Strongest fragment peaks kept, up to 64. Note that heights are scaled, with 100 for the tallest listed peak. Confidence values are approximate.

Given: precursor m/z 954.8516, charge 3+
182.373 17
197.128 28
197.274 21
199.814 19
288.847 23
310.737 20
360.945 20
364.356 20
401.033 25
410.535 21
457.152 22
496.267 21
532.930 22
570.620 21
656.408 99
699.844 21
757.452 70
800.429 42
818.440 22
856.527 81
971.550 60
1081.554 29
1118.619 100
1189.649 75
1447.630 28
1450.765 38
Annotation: 656.408 [y6], 757.452 [y7], 856.527 [y8], 971.550 [y9], 1118.619 [y10], 1189.649 [y11], 1450.765 [y13], 818.440 [b8], 800.429 [b8-18], 197.128 [internal-PV]
Rank 1: IFGTQVATPTTPVVNFAFDVTPGTLIR
Conf.: 90%
Mods: none; Elemental formula: C133H208N32O38; Theoretical neutral mass: 2861.5327 Da; Precursor error: +0.1 ppm; Matched intensity: 64%; Backbone bonds with an ion: 8 of 26; Source protein: Methylthioribose-1-phosphate isomerase (mtnA, Q8KBH1); Position in protein: 305-331

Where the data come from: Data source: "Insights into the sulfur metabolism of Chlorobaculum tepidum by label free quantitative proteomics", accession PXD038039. The material is from Chlorobaculum tepidum TLS. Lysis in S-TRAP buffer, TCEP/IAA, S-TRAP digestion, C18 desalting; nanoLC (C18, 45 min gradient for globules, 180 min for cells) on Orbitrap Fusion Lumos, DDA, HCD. Sample conditions: material: whole cell lysate; time: 40 hours post incubation. The proteins underwent trypsin digestion. The fragments were produced by HCD.